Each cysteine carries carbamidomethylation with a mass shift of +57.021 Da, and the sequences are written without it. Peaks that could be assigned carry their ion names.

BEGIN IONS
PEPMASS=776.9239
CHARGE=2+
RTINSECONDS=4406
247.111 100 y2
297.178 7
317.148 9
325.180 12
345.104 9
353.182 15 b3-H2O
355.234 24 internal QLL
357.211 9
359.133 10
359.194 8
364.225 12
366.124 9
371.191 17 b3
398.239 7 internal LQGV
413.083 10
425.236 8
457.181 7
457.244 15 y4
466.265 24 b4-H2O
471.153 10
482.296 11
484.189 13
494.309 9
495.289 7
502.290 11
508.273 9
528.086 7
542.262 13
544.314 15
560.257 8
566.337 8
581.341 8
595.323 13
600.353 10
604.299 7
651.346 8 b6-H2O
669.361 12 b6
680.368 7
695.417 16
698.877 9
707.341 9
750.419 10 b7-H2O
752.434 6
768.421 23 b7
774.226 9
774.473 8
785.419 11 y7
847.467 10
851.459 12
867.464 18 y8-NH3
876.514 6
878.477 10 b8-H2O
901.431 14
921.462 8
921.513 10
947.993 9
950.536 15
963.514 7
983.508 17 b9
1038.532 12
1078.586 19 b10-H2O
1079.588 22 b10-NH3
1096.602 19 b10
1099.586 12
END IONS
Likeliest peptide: EQLLQGVQSLPIPM
Estimated confidence: probable
Modified residues: none
Precursor neutral mass: 1551.833 Da
Cleavage: one end was not made by the enzyme

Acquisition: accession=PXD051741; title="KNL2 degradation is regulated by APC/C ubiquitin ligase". The sample analysed here came from Arabidopsis thaliana. The sample: extract: IgG bead affinity purification, in-gel tryptic digest. Digestion: trypsin. Note that the instrument was maXis.